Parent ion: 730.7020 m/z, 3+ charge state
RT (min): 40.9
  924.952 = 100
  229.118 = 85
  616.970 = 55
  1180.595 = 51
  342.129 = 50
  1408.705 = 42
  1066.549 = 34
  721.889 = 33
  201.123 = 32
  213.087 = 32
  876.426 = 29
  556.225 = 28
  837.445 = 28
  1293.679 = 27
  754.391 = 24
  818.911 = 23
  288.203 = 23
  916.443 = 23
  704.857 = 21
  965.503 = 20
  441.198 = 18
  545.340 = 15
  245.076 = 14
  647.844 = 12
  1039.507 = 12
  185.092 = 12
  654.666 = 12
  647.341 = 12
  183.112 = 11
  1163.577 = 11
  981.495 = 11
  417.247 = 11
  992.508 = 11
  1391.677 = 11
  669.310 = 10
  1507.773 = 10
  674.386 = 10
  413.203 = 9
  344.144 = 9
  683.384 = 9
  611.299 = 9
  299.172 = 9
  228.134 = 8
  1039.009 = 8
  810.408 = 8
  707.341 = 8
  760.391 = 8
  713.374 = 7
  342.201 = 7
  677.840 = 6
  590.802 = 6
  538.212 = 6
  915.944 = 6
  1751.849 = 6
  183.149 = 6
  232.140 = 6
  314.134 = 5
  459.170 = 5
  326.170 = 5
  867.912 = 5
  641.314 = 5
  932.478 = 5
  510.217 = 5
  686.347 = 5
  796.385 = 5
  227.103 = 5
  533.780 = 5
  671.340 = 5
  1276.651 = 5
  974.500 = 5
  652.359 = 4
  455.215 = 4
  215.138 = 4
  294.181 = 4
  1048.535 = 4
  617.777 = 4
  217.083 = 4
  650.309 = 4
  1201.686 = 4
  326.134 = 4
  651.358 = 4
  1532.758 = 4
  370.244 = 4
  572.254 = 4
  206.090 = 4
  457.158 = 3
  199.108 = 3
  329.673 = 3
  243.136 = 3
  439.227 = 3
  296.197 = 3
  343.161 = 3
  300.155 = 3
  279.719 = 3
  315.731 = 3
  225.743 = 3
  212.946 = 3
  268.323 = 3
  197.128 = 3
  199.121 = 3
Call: IDLPDEVDLNTQYEKELR
Est. probability: 99%
Molecular formula: C95H152N24O35
Theoretical neutral mass: 2189.0852 Da
Intensity explained: 79%
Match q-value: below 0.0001
Protein: Chitin synthase (CTHT_0062640, G0SE66)
Neutral mass: 2189.084 Da
Order taken from the database: L17-R18
Peaks accounted for: 924.952 y15++ | 229.118 b2 | 616.970 y15+++ | 1180.595 y9 | 342.129 PDE internal | 1408.705 y11 | 1066.549 y8 | 201.123 a2 | 213.087 PD internal | 876.426 y14++ | 556.225 PDEVD internal | 837.445 y6 | 1293.679 y10 | 754.391 y12++ | 818.911 y13++ | 288.203 y2 | 916.443 y15-NH3++ | 704.857 y11++ | 965.503 y7 | 441.198 DLPD internal | 545.340 y4 | 245.076 DE internal | 647.844 y10++ iso1 | 1039.507 y17++ iso1 | 185.092 PD-CO internal | 654.666 y16+++ | 647.341 y10++ | 1163.577 y9-NH3 | 981.495 y16++ | 417.247 y3 | 1391.677 y11-NH3 | 669.310 PDEVDL internal | 1507.773 y12 | 674.386 y5 | 344.144 DEV internal | 228.134 LN internal | 1039.009 y17++ | 342.201 b3 | 590.802 y9++ | 915.944 y15-H2O++ | 1751.849 y14 | 459.170 DEVD internal | 326.170 DLP internal | 867.912 y14-NH3++ | 533.780 y8++ | 1276.651 y10-NH3 | 455.215 LPDE internal | 215.138 EL-CO internal | 1048.535 y8-H2O | 217.083 DE-CO internal | 326.134 DEV-H2O internal | 243.136 EL internal | 343.161 DLN internal

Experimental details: The sample was prepared from Thermochaetoides thermophila. Digest: trypsin. Instrument used: Orbitrap Fusion Lumos. Fragmentation used: HCD.